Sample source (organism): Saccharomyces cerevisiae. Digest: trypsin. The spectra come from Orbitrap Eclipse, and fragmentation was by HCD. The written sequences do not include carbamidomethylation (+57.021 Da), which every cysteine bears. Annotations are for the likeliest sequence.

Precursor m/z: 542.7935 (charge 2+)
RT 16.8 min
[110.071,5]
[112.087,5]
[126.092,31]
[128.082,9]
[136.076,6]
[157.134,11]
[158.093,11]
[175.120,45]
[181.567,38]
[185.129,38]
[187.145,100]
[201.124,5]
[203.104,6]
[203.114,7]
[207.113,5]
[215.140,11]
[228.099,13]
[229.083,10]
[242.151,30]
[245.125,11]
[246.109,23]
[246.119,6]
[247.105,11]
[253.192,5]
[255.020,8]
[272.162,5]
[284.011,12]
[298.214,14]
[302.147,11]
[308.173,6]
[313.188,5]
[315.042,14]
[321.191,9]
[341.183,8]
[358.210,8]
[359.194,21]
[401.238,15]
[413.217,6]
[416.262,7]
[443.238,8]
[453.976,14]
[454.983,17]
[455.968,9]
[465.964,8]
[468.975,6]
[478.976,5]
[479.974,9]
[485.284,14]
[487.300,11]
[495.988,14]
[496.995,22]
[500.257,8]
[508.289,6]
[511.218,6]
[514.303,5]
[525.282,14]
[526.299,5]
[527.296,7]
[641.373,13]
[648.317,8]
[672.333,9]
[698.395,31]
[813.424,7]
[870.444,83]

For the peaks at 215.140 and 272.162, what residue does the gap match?
With a residue mass of 57.021, glycine (G) matches the gap of 57.022.

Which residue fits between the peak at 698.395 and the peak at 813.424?
Between the peaks lies a gap of 115.029, matching aspartate (D), for which the residue mass is 115.027.

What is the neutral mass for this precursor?
By the relation M = (m/z − 1.00728) × 2, M is 1083.572 Da.

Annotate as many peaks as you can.
y1 175.12, y3 416.26, y5 641.37, y5(2+) 321.19, y6 698.40, y7 813.42, y8 870.44, b2 215.14, b3 272.16, y1-NH3 158.09, y4-NH3 527.30, a2 187.15, R-NH3 immonium 112.09, K(ac)-NH3 immonium 126.09

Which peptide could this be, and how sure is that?
TIGDGPQAK[Acetyl]R
Reliability: confident, 99%
Also possible: none

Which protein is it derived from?
Peptidyl-prolyl cis-trans isomerase (FPR3, P38911), residues 314 to 323.

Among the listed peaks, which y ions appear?
y1, y3, y5, y6, y7 and y8.

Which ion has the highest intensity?
m/z 187.145, ion a2, the first 2 residues (TI), charge 1+, minus CO.

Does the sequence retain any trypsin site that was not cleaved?
Count: 0.